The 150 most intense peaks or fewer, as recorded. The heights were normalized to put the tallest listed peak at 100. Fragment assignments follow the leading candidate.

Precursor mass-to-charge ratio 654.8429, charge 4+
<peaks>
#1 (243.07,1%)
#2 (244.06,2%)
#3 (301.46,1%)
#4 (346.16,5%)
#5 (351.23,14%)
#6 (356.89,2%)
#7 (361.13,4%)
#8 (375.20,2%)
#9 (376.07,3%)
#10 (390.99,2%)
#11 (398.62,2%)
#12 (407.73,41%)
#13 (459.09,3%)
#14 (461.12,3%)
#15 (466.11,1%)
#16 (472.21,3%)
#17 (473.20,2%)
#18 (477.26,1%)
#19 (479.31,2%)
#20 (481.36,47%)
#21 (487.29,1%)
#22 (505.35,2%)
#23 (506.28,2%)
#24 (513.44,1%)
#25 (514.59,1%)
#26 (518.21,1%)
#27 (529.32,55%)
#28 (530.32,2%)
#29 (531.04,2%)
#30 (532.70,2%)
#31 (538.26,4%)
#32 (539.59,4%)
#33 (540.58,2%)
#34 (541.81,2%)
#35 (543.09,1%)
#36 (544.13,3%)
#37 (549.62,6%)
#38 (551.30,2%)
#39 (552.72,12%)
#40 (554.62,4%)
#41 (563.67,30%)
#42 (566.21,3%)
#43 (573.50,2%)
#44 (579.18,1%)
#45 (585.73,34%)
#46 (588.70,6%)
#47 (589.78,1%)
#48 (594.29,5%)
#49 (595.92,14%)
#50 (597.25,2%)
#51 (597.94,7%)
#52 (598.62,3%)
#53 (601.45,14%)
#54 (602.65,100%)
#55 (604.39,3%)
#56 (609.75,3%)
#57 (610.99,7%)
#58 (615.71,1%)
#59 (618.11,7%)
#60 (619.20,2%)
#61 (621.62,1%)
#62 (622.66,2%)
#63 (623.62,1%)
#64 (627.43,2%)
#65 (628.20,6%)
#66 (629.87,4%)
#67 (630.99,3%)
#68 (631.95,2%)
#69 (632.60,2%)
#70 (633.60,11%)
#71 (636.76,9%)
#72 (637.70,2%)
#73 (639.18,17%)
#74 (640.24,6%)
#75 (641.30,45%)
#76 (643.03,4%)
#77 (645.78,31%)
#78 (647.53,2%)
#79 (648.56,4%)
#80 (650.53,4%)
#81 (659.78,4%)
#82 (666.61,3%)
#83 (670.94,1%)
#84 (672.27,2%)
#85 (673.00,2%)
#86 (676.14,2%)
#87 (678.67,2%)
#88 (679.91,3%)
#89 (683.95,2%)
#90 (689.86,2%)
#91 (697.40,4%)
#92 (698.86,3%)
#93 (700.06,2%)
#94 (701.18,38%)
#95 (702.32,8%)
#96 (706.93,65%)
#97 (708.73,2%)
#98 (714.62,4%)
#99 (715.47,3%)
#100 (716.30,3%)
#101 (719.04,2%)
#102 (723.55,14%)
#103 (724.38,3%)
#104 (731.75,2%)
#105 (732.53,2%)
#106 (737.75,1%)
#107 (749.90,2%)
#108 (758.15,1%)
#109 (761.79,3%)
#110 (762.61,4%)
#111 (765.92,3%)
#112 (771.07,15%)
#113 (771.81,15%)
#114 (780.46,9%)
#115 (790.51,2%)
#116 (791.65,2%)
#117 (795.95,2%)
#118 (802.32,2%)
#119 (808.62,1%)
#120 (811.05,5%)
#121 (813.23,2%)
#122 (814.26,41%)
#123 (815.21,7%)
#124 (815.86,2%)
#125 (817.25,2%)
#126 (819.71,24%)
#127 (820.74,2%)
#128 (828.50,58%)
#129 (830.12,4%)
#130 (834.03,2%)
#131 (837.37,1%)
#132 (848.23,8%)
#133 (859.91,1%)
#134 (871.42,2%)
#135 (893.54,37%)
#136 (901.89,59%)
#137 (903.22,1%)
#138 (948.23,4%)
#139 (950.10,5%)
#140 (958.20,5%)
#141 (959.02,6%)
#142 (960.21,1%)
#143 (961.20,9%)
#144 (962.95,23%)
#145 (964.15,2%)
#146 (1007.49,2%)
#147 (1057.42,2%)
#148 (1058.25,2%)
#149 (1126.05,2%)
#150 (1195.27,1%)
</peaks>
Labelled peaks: 706.93 [y12++], 901.89 [y15++], 828.50 [y14++], 529.32 [y9++], 814.26 [b6], 407.73 [b6++], 701.18 [b5], 585.73 [y10++], 639.18 [y16+++], 771.07 [y13++ or b12-H2O++], 601.45 [y15+++], 723.55 [b11++], 351.23 [b5++], 552.72 [y14+++], 780.46 [b12++], 961.20 [b7], 702.32 [b5 isotope], 815.21 [b6 isotope], 346.16 [a2]
Proposed sequence: [TMT6plex]-SGVEVLFNELEIPVEEHSFGR
Certainty: 99%
Runners-up: none
Monoisotopic mass: 2615.3434 Da | Backbone bonds with an ion: 6 of 20 | Taxon: Mus musculus | Neutral mass: 2615.342 Da | Order not fixed by the main ion series: S1-V5, N8-E9, L10-E11, P13-R21

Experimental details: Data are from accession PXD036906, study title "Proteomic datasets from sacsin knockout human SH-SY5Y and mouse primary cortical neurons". Species: Mus musculus. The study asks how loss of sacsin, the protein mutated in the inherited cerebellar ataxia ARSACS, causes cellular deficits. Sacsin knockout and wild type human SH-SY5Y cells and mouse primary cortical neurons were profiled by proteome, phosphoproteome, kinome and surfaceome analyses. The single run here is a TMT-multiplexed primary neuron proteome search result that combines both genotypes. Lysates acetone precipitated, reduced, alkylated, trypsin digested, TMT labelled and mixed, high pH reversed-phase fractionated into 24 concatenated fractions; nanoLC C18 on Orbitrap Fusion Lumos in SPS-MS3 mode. Digested with trypsin. The data were collected using CID fragmentation. Fragments were measured at unit resolution, so match them within 0.5 m/z.